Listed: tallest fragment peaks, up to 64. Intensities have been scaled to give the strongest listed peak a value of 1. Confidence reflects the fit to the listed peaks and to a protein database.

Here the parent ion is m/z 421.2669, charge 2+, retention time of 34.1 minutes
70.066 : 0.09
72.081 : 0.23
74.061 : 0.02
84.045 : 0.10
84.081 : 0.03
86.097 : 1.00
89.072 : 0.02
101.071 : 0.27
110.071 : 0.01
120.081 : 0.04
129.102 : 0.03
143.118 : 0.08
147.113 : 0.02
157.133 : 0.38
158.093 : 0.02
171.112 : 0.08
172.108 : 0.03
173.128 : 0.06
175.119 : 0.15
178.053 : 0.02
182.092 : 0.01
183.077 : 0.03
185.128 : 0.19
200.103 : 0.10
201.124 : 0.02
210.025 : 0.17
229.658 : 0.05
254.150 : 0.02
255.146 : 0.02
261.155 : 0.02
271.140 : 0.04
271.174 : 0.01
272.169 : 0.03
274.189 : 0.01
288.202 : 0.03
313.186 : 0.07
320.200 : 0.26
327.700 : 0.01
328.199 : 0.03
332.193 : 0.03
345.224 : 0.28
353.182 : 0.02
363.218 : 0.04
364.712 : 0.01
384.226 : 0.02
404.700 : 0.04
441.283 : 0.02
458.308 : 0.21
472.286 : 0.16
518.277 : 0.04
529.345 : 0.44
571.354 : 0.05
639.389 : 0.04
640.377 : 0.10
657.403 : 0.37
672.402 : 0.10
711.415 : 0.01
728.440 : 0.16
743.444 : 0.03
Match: LAQALGLR
ID confidence: 75%
Close rivals: LAQAIGLR, 25%
The sequence fits with Ile and with Leu.
Precursor neutral mass: 840.519 Da
Peaks accounted for (best match): 84.045 -> imm Q-NH3, 86.097 -> imm L/I, 101.071 -> imm Q, 143.118 -> int. LG-CO, 157.133 -> a2+, 158.093 -> y1-NH3+, 171.112 -> int. LG, 172.108 -> int. AQ-CO, 175.119 -> y1+, 185.128 -> b2+, 200.103 -> int. AQ, 229.658 -> y4++, 271.140 -> int. AQA, 271.174 -> y2-NH3+, 288.202 -> y2+, 313.186 -> b3+, 328.199 -> y3-NH3+, 345.224 -> y3+, 384.226 -> b4+, 441.283 -> y4-NH3+, 458.308 -> y4+, 529.345 -> y5+, 640.377 -> y6-NH3+, 657.403 -> y6+, 711.415 -> y7-NH3+, 728.440 -> y7+

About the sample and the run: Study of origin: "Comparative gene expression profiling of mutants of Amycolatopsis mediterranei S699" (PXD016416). Source organism: Amycolatopsis mediterranei S699. Experimental condition: material: cells. The peptides come from proteins digested with trypsin. Run on Q Exactive.